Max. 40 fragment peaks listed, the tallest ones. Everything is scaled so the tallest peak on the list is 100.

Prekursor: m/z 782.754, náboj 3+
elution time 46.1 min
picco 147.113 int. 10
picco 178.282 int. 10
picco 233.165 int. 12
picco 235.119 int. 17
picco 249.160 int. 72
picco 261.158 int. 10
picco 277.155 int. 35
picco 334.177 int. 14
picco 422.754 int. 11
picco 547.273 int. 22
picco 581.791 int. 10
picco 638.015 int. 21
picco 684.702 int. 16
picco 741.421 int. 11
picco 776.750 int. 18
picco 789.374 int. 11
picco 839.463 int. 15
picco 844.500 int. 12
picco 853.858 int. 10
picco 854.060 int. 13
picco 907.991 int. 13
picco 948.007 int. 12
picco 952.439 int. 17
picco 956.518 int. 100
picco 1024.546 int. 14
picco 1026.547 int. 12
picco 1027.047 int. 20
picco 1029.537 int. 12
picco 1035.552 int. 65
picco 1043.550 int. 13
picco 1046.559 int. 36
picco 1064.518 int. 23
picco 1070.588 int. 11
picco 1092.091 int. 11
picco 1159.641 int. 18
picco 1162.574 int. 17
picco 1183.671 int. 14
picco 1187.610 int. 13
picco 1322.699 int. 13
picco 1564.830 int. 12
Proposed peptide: YLGTPHLELYLSDSLRNLNK
Est. probability: 0.99
Mods: none | Molecular formula: C106H168N28O32 | Calculated mass: 2345.2379 Da | Share of listed intensity explained: 73% | Cleavages seen: 13 of 19 | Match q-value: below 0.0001 | Source protein: Protein FAM83D (FAM83D, Q9H4H8) | Residues: 510-529 | Order not fixed by the main ion series: E8-L9, S12-D13, S14-L18
Matched peaks: y1 at 147.113; int(PH) at 235.119; a2 at 249.160; y2 at 261.158; b2 at 277.155; b3 at 334.177; y7++ at 422.754; parent-H2O+++ at 776.750; y14++ at 839.463; y7 at 844.500; y15++ at 907.991; y16-NH3++ at 948.007; y16++ at 956.518; b9 at 1024.546; y18-H2O++ at 1026.547; y18-NH3++ at 1027.047; y9-NH3 at 1029.537; y18++ at 1035.552; b18++ at 1043.550; y9 at 1046.559; y19++ at 1092.091; y10 at 1159.641; b10 at 1187.610; y11 at 1322.699; y13 at 1564.830
Likely co-fragmented peptide: IFEGLGPKVELPLYNQPSDTK/3 at m/z 782.42, with y5 at 547.273; y7 at 789.374; y8 at 952.439; b10 at 1070.588; y10 at 1162.574; b11 at 1183.671

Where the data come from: The study's record names Homo sapiens and Mus musculus. Sample details: genotype: JMJD5 wild type. Proteins were subjected to digestion with trypsin. Run on Orbitrap Fusion Lumos, fragmented with HCD.